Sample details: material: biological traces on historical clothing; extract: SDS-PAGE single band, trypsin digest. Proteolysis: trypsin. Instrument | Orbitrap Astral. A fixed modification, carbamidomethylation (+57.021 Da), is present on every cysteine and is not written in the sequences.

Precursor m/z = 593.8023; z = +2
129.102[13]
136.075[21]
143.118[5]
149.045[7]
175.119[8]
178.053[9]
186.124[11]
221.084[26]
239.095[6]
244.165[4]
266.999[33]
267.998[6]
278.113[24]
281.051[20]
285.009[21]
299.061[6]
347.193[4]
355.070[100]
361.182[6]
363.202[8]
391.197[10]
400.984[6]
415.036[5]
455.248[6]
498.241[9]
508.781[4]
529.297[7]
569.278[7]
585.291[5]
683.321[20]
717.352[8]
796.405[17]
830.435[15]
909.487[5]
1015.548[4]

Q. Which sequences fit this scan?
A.
* GGYLINAHGER, high, 99%

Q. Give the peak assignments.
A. 278.113 is b3, 136.075 is imm Y, 683.321 is y6, 796.405 is y7, 391.197 is b4, 498.241 is y4, 363.202 is a4, 175.119 is y1, 569.278 is y5, 361.182 is y3, 455.248 is y8^2+, 909.487 is y8, 585.291 is prec-17^2+

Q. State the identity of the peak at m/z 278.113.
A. The peak at m/z 278.113 is the ion b3, which here means the first 3 residues (GGY), charge 1+.

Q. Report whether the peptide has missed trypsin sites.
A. No missed sites.